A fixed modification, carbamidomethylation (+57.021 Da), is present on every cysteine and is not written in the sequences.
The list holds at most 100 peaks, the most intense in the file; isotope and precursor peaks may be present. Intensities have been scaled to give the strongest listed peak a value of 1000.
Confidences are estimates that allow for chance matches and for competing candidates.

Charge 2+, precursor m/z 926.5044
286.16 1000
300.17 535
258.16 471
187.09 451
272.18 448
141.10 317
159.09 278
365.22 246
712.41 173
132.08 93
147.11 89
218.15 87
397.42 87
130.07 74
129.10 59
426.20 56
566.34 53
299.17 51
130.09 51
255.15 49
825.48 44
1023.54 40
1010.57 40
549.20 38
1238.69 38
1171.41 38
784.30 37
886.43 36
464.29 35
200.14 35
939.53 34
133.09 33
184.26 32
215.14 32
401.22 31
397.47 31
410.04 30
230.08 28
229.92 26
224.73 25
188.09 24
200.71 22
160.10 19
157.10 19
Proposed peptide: IWISNGGLADIFTVFAK
Assignment confidence: near certain
Could also be: -
Modified residues: none | Calculated monoisotopic mass: 1850.9931 Da | Backbone bonds with an ion: 8 of 16 | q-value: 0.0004 | From protein: Very long-chain specific acyl-CoA dehydrogenase, mitochondrial (Acadvl, P50544) | Position in protein: 249-265 | Protein's organism: Mus musculus
What each peak is:
  129.10 y1-H2O+
  130.09 y1-NH3+
  147.11 y1+
  159.09 imm(W)
  160.10 imm(W) 13C
  200.14 y2-H2O+
  218.15 y2+
  272.18 a2+
  299.17 GGLA internal
  300.17 b2+
  365.22 y3+
  464.29 y4+
  712.41 y6+
  825.48 y7+
  1238.69 y12+

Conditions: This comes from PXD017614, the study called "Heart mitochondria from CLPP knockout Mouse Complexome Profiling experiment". The sample under study is from Mus musculus. The sample: material: heart mitochondria; extract: digitonin, BN-PAGE gel slices. Digestion of the proteins employed trypsin. Mass spectrometer used: Q Exactive. These are deconvoluted peaks, so an ion of higher charge, the precursor included, can appear at its 1+ m/z.